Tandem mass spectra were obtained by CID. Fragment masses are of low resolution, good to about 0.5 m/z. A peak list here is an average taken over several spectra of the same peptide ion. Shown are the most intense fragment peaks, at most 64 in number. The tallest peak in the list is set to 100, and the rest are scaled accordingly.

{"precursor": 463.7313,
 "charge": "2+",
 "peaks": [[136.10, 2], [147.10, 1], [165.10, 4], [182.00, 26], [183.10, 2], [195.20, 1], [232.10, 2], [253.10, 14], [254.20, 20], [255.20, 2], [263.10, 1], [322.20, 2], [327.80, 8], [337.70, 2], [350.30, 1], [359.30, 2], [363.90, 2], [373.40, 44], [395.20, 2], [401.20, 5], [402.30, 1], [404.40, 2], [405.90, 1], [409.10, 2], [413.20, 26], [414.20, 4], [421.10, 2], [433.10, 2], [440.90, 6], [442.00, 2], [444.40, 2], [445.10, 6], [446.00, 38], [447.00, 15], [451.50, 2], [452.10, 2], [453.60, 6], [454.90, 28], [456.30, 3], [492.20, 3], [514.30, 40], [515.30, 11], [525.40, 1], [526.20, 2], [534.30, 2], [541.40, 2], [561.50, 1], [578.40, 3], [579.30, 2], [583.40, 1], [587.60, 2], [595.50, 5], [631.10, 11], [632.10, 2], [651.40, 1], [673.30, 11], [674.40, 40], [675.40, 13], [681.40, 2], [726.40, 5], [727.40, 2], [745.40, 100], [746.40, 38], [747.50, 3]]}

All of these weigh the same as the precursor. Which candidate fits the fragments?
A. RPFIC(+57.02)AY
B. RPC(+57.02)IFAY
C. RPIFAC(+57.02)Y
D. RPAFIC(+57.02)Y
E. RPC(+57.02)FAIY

Answer: A
How many b and y ions match? 12 for A, 9 for B, 7 for C, 6 for D and 8 for E.

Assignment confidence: 0.99
Annotated peaks: 182.00 [y1], 253.10 [y2], 413.20 [y3], 526.20 [y4], 673.30 [y5], 254.20 [b2], 401.20 [b3], 514.30 [b4], 674.40 [b5], 745.40 [b6], 165.10 [y1-NH3], 373.40 [b6++ or a3], 454.90 [precursor-H2O++], 136.10 [immonium Y], 402.30 [b3 isotope], 414.20 [y3 isotope], 515.30 [b4 isotope], 675.40 [b5 isotope], 746.40 [b6 isotope]